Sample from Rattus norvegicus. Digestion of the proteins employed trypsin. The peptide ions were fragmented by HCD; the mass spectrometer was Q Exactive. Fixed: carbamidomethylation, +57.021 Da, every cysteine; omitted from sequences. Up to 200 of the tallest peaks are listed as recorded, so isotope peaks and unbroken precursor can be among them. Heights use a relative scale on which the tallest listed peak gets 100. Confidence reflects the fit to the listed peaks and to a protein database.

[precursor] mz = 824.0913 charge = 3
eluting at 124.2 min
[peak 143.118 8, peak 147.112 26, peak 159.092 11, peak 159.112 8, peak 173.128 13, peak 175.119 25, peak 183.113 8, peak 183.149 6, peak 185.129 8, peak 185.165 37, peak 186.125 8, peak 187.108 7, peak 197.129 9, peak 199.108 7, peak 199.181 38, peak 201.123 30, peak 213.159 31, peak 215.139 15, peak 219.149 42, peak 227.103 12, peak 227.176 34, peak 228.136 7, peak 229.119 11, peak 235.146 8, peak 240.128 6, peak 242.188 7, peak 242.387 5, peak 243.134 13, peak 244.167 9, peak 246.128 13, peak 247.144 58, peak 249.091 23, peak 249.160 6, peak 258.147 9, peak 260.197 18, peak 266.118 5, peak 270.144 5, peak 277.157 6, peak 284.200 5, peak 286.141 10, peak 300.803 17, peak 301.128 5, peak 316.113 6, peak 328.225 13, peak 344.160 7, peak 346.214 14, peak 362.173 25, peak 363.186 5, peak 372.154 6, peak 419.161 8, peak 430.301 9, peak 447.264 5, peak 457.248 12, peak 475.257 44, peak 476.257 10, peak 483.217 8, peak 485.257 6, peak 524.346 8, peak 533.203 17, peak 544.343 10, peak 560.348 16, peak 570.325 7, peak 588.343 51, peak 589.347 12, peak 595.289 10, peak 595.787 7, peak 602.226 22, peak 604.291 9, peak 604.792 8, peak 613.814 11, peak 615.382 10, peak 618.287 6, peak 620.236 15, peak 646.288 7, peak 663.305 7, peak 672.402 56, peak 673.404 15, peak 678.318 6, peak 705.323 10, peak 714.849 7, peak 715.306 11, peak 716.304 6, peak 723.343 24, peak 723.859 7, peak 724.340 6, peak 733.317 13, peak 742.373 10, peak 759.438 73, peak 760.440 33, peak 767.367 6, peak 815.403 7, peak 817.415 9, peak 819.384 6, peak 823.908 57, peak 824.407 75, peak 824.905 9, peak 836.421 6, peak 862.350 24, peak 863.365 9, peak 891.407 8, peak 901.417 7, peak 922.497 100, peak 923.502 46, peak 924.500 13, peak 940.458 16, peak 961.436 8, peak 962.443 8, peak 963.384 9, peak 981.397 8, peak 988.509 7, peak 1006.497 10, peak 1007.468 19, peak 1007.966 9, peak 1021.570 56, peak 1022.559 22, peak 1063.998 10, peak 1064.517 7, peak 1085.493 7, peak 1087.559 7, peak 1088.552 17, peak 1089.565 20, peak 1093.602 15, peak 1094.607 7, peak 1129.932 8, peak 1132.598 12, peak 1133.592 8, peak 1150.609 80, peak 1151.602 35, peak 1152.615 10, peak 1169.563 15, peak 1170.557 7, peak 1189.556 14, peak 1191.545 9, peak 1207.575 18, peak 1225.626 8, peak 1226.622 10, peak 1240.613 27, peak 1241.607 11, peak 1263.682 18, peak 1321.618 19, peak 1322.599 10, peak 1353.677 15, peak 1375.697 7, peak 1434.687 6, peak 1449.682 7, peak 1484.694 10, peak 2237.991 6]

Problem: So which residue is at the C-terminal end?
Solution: K, that is, lysine.

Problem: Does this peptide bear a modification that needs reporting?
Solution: Yes. Modification entry: oxidation on M4 and oxidation on M9.

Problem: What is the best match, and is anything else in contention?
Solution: IITM[Oxidation]LPSSM[Oxidation]NSIEVYSGANGILK - 99%

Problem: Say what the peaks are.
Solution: 147.112 [y1+]; 173.128 [SI-CO internal]; 183.113 [SI-H2O internal]; 197.129 [IT-H2O internal]; 199.181 [a2+]; 201.123 [SI internal]; 215.139 [IT internal]; 227.176 [b2+]; 229.119 [EV internal]; 242.188 [y2-H2O+]; 243.134 [IE internal]; 249.091 [TM[Oxidation] internal]; 260.197 [y2+]; 328.225 [b3+]; 362.173 [ITM[Oxidation] internal]; 419.161 [PSSM[Oxidation] internal]; 430.301 [y4+]; 447.264 [a4+]; 457.248 [b4-H2O+]; 475.257 [b4+]; 476.257 [b4+ M+1]; 524.346 [b5-CH4SO+]; 533.203 [PSSM[Oxidation]N internal]; 544.343 [y5+]; 560.348 [a5+]; 570.325 [b5-H2O+]; 588.343 [b5+]; 589.347 [b5+ M+1]; 615.382 [y6+]; 620.236 [PSSM[Oxidation]NS internal]; 672.402 [y7+]; 673.404 [y7+ M+1]; 759.438 [y8+]; 760.440 [y8+ M+1]; 922.497 [y9+]; 923.502 [y9+ M+1]; 924.500 [y9+ M+2]; 1006.497 [b9+]; 1021.570 [y10+]; 1132.598 [y11-H2O+]; 1133.592 [y11-H2O+ M+1]; 1150.609 [y11+]; 1151.602 [y11+ M+1]; 1152.615 [y11+ M+2]; 1189.556 [b11-H2O+]; 1207.575 [b11+]; 1263.682 [y12+]; 1449.682 [b13+]
Probable co-eluting peptide: VFVLDEADVMIATQGHQDQSIR/3 at m/z 824.74, with 175.119 [y1+]; 247.144 [b2+]; 346.214 [b3+]; 940.458 [y8+]; 1169.563 [y10+]; 1353.677 [y12+]